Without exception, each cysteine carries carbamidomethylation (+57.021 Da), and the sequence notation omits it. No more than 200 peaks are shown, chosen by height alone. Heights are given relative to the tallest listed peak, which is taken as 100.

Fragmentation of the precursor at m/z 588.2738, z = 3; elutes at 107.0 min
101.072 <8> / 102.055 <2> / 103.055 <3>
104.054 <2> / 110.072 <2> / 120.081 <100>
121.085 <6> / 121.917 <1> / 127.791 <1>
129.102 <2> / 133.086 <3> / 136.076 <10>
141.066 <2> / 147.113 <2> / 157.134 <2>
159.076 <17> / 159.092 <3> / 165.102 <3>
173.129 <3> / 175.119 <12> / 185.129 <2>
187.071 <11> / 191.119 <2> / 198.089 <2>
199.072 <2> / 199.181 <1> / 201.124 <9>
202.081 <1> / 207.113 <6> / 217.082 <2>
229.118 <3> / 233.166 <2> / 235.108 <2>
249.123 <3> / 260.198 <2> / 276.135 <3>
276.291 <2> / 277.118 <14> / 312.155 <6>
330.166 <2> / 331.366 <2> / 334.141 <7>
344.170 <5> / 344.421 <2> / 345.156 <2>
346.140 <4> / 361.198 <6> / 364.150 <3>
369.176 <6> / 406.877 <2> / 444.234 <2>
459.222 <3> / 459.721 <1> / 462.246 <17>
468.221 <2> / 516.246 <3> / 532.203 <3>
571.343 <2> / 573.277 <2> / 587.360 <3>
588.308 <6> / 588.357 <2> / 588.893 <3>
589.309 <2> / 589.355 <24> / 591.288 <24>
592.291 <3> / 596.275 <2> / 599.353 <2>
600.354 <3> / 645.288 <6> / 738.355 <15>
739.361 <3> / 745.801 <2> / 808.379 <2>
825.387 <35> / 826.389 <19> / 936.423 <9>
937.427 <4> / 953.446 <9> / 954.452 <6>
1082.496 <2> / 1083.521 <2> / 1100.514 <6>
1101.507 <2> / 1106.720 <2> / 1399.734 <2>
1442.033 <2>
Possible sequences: {"DAFESLFQSFETWR": "99%"}
Mods: none | Molecular formula: C82H111N19O25 | Monoisotopic mass: 1761.7999 Da | Mass error: -0.2 ppm | Explained intensity: 75% | Cleavages seen: 10 of 13 | Source protein: E3 ubiquitin-protein ligase TRIM13 (TRIM13, O60858) | Observed mass: 1761.800 Da | Order not shown by the fragments: D1-A2, E4-L6
Peak assignments: 101.072 imm(Q), 102.055 imm(E), 120.081 imm(F), 121.085 imm(F) isotope, 159.076 a2, 159.092 imm(W), 173.129 SL-CO internal, 175.119 y1, 187.071 b2, 199.072 ES-H2O internal, 201.124 SL internal, 207.113 SF-CO internal, 217.082 ES internal, 235.108 SF internal, 249.123 FE-CO internal, 276.135 FQ internal, 277.118 FE internal, 312.155 ESL-H2O internal, 330.166 ESL internal, 334.141 b3, 344.170 y2-NH3, 346.140 FES-H2O internal, 361.198 y2, 364.150 FES internal, 444.234 y3-H2O, 462.246 y3, 468.221 y7-H2O++, 532.203 b5-H2O, 573.277 y4-H2O, 591.288 y4, 592.291 y4 isotope, 645.288 b6-H2O, 738.355 y5, 739.361 y5 isotope, 825.387 y6, 826.389 y6 isotope, 936.423 y7-NH3, 937.427 y7-NH3 isotope, 953.446 y7, 954.452 y7 isotope, 1082.496 y8-H2O, 1100.514 y8

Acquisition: The sample originates from Homo sapiens. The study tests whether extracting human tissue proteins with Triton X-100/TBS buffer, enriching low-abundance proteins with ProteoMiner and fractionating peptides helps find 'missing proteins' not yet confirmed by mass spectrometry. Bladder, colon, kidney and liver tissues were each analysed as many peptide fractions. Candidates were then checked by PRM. Experimental condition: material: kidney tissue; method: LC-MS/MS, Q Exactive HF. Proteins were cut into peptides with trypsin. The method of fragmentation was HCD.